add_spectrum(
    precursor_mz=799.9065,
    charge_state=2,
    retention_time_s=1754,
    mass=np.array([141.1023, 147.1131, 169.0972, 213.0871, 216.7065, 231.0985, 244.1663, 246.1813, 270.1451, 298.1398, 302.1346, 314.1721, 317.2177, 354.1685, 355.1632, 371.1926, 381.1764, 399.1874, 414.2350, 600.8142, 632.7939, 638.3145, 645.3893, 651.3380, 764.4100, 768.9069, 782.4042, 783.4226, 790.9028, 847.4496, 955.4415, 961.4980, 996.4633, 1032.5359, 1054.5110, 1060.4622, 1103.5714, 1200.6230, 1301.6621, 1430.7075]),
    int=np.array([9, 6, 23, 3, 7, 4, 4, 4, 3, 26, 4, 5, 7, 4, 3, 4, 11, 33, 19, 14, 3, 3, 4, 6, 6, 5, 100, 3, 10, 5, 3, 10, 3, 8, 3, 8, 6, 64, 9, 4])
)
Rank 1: PAETPAANSDQTVAVK
Confidence: 0.99
Next best: n/a
Modified residues: none | Chemical formula: C67H111N19O26 | Matched intensity: 61% | Bonds covered: 11 of 15 | Observed mass: 1597.798 Da | Stretches of unproven order: P1-A2, S9-D10, Q11-V13
Interpreted peaks: 141.10: a2, 147.11: y1, 169.10: b2, 213.09: internal ET-H2O, 231.10: internal ET, 246.18: y2, 270.15: a3, 298.14: b3, 302.13: internal AET, 317.22: y3, 371.19: a4, 381.18: b4-H2O, 399.19: b4, 600.81: y12++, 638.31: b7, 645.39: y6, 651.34: y13++, 790.90: p-H2O++, 847.45: y8, 961.50: y9, 1032.54: y10, 1103.57: y11, 1200.62: y12, 1301.66: y13, 1430.71: y14

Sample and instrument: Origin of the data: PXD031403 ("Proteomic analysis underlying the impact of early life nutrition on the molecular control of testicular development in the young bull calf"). The sample comes from Bos taurus. Recorded for this sample: material: testes parenchyma. The protease here was trypsin. MS instrument: Q Exactive | fragmentation: HCD.